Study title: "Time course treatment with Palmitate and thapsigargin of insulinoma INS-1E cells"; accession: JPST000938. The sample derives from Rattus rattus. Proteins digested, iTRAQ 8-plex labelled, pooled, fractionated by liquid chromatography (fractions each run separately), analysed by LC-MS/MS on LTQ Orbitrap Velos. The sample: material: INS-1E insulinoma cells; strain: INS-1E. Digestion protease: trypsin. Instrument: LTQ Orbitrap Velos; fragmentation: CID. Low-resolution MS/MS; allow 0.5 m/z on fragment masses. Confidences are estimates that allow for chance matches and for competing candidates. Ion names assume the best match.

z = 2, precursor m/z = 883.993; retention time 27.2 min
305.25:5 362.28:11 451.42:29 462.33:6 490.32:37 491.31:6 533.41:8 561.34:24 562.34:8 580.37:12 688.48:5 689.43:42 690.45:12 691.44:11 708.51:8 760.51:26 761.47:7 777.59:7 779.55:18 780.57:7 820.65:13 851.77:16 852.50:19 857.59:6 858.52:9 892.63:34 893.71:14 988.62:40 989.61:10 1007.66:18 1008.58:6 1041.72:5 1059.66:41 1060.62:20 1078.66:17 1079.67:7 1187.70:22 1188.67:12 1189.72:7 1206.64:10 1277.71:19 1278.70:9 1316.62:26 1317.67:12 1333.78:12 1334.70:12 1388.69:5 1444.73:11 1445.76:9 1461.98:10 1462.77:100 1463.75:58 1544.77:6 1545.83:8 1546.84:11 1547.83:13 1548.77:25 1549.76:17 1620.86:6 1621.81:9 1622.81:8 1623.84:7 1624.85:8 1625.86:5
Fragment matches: 362.28: b1; 451.42: y1; 462.33: a2; 490.32: b2; 491.31: b2 M+1; 533.41: a3; 561.34: b3; 580.37: y2; 689.43: b4; 708.51: y3; 760.51: b5; 779.55: y4; 780.57: y4 M+1; 857.59: b6-H2O; 858.52: b6-NH3; 892.63: y5; 893.71: y5 M+1; 988.62: b7; 1007.66: y6; 1008.58: y6 M+1; 1041.72: b8-H2O; 1059.66: b8; 1078.66: y7; 1079.67: y7 M+1; 1187.70: b9; 1188.67: b9 M+1; 1206.64: y8; 1277.71: y9; 1278.70: y9 M+1; 1316.62: b10; 1317.67: b10 M+1; 1388.69: y10-NH3
Candidate peptides:
1) [+304.2054]-GQAQADLAQEK[+304.2054]: confident, 99%
Share of listed intensity explained: 53% | Bond coverage: 10 of 10 | Residues whose order the peaks leave open: none